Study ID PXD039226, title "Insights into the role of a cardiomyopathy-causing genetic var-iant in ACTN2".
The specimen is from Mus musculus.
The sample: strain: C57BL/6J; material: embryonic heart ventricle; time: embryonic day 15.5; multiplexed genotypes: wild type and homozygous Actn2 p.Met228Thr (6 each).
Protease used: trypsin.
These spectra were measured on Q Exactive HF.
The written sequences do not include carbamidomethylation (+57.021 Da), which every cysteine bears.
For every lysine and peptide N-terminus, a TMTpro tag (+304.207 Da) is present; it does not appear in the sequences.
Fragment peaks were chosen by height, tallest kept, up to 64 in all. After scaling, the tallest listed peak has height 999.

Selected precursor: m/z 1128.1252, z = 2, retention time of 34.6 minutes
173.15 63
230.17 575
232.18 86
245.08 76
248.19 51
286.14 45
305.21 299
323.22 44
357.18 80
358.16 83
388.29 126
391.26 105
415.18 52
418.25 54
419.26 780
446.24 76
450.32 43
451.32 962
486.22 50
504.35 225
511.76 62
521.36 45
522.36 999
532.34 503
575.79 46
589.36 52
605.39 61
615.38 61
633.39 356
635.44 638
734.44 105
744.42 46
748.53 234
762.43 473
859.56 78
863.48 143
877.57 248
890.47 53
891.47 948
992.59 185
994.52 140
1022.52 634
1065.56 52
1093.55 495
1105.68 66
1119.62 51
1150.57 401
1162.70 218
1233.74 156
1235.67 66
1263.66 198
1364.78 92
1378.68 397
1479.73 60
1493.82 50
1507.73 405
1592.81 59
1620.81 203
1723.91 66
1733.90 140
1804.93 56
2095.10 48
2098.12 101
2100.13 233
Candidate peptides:
1) NLTEEMAGLDEIIAK | 0.99
Mods: only the fixed ones; Formula: C86[13C]14H169N19[15N]4O32S; Error: -0.8 ppm; Cleavages seen: 14 of 14; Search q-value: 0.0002; Source protein: Myosin-6 (Myh6, Q02566); Residues: 979-993; Organism: Mus musculus; Measured neutral mass: 2254.236 Da; Order not fixed by the main ion series: none
Peak assignments: 245.08 is int DE | 286.14 is int GLD | 305.21 is intact tag | 357.18 is int AGLD | 358.16 is int LDE | 391.26 is a1 | 415.18 is int GLDE | 419.26 is b1 | 451.32 is y1 | 504.35 is a2 | 522.36 is y2 | 532.34 is b2 | 605.39 is a3 | 615.38 is b3-H2O | 633.39 is b3 | 635.44 is y3 | 734.44 is a4 | 744.42 is b4-H2O | 748.53 is y4 | 762.43 is b4 | 859.56 is y5-H2O | 863.48 is a5 | 877.57 is y5 | 891.47 is b5 | 992.59 is y6 | 994.52 is a6 | 1022.52 is b6 | 1065.56 is a7 | 1093.55 is b7 | 1105.68 is y7 | 1119.62 is precursor-NH3++ | 1150.57 is b8 | 1162.70 is y8 | 1233.74 is y9 | 1235.67 is a9 | 1263.66 is b9 | 1364.78 is y10 | 1378.68 is b10 | 1479.73 is a11 | 1493.82 is y11 | 1507.73 is b11 | 1592.81 is a12 | 1620.81 is b12 | 1723.91 is y13 | 1733.90 is b13 | 1804.93 is b14